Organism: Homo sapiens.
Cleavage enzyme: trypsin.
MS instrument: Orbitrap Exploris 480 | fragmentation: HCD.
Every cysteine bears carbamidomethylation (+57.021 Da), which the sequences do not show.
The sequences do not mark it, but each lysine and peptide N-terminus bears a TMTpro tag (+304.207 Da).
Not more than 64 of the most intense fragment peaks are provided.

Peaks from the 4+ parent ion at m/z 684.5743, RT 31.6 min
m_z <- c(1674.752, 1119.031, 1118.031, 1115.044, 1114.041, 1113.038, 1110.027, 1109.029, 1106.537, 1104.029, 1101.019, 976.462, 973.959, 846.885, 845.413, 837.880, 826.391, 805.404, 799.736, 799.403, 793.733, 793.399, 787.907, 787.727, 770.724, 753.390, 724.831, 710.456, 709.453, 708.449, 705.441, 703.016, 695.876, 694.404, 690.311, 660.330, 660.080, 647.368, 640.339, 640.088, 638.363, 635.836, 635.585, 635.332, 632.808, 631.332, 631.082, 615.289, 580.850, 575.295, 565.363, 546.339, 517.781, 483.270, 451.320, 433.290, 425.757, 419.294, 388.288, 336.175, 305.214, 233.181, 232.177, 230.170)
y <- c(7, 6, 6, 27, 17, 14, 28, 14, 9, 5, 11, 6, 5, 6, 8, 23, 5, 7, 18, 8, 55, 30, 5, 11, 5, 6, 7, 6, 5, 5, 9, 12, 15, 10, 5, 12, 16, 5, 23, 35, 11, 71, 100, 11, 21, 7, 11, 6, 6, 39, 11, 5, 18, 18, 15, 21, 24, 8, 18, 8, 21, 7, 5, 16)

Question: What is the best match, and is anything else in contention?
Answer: QKPES[+79.9663]DDDS[+79.9663]DRENK, 0.99

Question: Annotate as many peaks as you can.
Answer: y1 (451.320), y2 (565.363), y3 (694.404), y4++ (425.757), y5++ (483.270), b2++ (433.290), b4++ (546.339), y6-H3PO4++ (517.781), y7-H3PO4++ (575.295), y8-H3PO4++ (632.808), b5-H3PO4++ (580.850), b6-H3PO4++ (638.363), b7-H3PO4++ (695.876), b8-H3PO4++ (753.390), parent-H3PO4++++ (660.080), tag ion (305.214), parent-H3PO4++++ isotope (660.330)

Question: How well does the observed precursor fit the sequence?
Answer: With a calculated m/z of 684.5740, the error comes to +0.4 ppm.

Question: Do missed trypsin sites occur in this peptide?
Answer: missed=1; after R11.